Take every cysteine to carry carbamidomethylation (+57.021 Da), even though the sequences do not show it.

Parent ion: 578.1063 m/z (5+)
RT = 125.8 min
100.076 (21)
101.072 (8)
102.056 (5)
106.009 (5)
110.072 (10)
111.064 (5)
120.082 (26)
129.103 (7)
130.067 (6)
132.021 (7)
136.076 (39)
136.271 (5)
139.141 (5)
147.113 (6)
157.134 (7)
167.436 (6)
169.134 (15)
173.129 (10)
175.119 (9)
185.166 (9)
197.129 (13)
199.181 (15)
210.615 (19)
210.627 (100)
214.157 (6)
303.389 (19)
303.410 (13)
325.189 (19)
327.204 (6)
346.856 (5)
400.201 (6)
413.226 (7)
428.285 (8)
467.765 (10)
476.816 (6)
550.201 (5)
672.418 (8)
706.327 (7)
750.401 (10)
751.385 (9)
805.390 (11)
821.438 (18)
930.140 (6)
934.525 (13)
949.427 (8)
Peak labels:
175.119,y1+
413.226,y3+
750.401,y6+
821.438,y7+
934.525,y8+
467.765,y8++
327.204,b3+
751.385,b7+
805.390,b8-NH3+
185.166,a2+
325.189,int(PVQ)
101.072,imm Q
110.072,imm H
120.082,imm F
136.076,imm Y
Top hit: IVNFGGYALPVQYSDQSIIASHLHTR - 0.90
Mods: none | Calculated monoisotopic mass: 2885.4824 Da | Matched intensity: 36% | Backbone bonds with an ion: 7 of 25 | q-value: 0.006 | Protein: Aminomethyltransferase (Gcst, Q5BII9) | Protein's organism: Drosophila melanogaster | Precursor neutral mass: 2885.495 Da

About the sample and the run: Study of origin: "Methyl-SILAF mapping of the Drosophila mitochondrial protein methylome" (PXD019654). This one is from Drosophila melanogaster. Digestion protease: trypsin. Dissociation method: HCD.